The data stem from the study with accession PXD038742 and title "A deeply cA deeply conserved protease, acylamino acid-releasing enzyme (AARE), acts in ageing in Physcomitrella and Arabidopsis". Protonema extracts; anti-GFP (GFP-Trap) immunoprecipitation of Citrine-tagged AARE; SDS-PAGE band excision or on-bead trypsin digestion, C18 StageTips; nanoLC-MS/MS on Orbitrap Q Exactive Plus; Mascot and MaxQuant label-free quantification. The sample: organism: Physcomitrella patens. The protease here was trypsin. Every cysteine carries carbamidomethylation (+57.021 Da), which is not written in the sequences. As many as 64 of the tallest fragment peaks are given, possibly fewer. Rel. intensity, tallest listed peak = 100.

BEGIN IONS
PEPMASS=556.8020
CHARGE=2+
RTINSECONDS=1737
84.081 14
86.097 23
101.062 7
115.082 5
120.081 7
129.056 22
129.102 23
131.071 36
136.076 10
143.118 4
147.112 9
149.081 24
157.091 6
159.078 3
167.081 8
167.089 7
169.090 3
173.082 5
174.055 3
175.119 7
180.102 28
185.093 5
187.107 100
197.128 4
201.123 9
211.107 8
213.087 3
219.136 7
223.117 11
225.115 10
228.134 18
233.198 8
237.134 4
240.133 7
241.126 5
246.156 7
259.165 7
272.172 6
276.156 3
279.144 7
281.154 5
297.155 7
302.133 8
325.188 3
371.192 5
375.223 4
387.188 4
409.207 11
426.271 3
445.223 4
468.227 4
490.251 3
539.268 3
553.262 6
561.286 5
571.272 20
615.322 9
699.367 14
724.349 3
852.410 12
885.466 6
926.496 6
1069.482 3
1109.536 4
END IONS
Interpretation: VQKPSIGTDPA
Confidence: fairly high, 90%
Monoisotopic mass: 1111.5873 Da
Precursor mass error: +1.9 ppm
Intensity explained: 33%
Source protein: Gamma-tubulin complex component (LOC112276873, A0A7I4CK88)
Precursor neutral mass: 1111.589 Da
Labelled peaks:
| m/z | ion |
|---|---|
| 187.107 | y2 |
| 302.133 | y3 |
| 885.466 | y9 |
| 228.134 | b2 |
| 926.496 | b9 |
| 211.107 | b2-NH3 |
| 387.188 | IGTD internal |
| 426.271 | KPSI internal |
| 571.272 | PSIGTD internal |
| 84.081 | immonium K-NH3 |
| 86.097 | immonium L/I |
Probable second peptide in the scan: LM[Oxidation]GAYADVEK/2 at m/z 556.77, with y1 147.112, y2 276.156, y3 375.223, y4 490.251, y5 561.286, y6 724.349, y8 852.410